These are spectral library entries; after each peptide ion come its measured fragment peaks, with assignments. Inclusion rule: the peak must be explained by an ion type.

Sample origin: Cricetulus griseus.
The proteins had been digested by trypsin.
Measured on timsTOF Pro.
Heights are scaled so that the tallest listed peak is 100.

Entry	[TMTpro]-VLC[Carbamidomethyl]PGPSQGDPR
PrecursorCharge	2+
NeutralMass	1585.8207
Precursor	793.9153
m/z (Th)     Height       assignment
--------------------------------------
112.0860     2.99         immonium R-NH3
175.1200     30.88        y1
272.1730     12.45        y2
305.2140     1.40         whole tag
376.2860     1.34         a1
404.2850     4.26         b1
517.3660     4.31         b2
649.3960     2.19         a3
677.3940     7.10         b3
831.4750     1.78         b5
910.4350     3.41         y9
1070.4720    1.97         y10
1183.5470    3.47         y11
1586.8230    100.00       precursor
Assignment confidence: 0.99